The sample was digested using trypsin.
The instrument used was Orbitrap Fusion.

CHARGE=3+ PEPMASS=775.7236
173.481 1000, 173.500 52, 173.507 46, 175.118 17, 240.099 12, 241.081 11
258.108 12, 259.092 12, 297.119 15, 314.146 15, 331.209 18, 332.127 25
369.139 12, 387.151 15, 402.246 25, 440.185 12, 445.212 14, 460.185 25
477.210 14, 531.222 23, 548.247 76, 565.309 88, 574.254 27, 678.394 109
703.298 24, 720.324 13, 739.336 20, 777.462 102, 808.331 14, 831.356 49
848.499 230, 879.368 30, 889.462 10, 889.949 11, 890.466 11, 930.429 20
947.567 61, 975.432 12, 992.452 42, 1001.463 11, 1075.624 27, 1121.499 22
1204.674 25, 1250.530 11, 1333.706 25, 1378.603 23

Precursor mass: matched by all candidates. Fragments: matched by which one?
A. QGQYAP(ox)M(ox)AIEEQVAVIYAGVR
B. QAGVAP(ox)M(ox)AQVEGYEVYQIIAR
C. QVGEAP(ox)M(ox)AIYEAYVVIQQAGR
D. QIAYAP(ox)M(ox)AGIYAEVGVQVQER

A - QGQYAP(ox)M(ox)AIEEQVAVIYAGVR.

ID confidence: 90%
Annotation: 848.499: y8, 678.394: y6, 777.462: y7, 565.309: y5, 548.247: b5, 947.567: y9, 992.452: b9, 879.368: b8, 574.254: P(ox)M(ox)AIE internal, 1075.624: y10, 402.246: y4, 460.185: b4-NH3, 1333.706: y12, 1204.674: y11, 332.127: AP(ox)M(ox) internal, 703.298: P(ox)M(ox)AIEE internal, 531.222: b5-NH3, 1378.603: b12, 1121.499: b10, 331.209: y3, 175.118: y1, 314.146: b3, 387.151: EEQ internal, 297.119: b3-NH3, 477.210: b4, 808.331: b7, 445.212: P(ox)M(ox)AI internal, 258.108: EQ internal, 975.432: b9-NH3, 240.099: EQ-H2O internal, 259.092: EE internal, 369.139: EEQ-H2O internal, 1250.530: b11, 241.081: EE-H2O internal, 889.462: y16++